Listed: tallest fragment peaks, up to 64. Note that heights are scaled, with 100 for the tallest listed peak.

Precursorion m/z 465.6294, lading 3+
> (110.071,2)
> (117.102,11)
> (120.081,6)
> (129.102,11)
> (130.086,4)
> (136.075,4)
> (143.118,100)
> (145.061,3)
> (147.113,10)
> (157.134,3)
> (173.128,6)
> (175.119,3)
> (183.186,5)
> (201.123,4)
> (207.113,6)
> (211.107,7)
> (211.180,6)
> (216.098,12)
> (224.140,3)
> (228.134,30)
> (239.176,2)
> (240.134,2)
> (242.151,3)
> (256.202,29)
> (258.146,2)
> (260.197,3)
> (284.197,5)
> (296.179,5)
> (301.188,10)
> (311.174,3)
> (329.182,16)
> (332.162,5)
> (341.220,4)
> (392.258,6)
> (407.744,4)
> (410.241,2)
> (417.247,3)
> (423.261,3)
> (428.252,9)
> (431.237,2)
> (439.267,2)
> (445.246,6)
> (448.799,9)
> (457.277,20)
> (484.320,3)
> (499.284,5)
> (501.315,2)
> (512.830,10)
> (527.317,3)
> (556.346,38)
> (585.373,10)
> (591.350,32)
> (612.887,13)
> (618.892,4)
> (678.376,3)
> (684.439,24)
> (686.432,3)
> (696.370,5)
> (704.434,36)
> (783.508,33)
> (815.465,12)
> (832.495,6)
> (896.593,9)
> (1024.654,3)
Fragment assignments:
mz,ion
147.11,y1 +K
457.28,y4 +PNV
585.37,y5 +K
684.44,y6 +V
783.51,y7 +V
392.26,y7++
896.59,y8 +I
448.80,y8++
484.32,y9++ +A
1024.65,y10 +G
512.83,y10++
556.35,y11++ +S
612.89,y12++ +L
284.20,b2 +(cam)-IL
428.25,b4 +SG
499.28,b5 +A
129.10,y1-H2O
130.09,y1-NH3
439.27,y4-H2O
410.24,b4-H2O
143.12,a1
256.20,a2
145.06,int(SG)
173.13,int(LS-CO)
201.12,int(LS)
216.10,int(SGA)
240.13,int(LSG-H2O)
242.15,int(GAI)
258.15,int(LSG)
311.17,int(PNV)
329.18,int(LSGA)
341.22,int(GAIV)
Match: (cam)-ILSGAIVVKPNVK (0.85)
Theoretical neutral mass: 1393.8657 Da; Precursor error: +0.5 ppm; Matched intensity: 64%; Bond coverage: 10 of 12; Measured neutral mass: 1393.866 Da; Residues the ladder does not order: P10-V12

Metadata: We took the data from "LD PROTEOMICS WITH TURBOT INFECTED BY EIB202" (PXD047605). Organism(s): Scophthalmus maximus. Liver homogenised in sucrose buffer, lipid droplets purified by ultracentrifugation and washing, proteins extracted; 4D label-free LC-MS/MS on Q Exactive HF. Sample details: material: liver lipid droplets; time: 48 hours post-injection; treatment: PBS injection (control). Digestion protease: trypsin. Acquired on Q Exactive HF with HCD.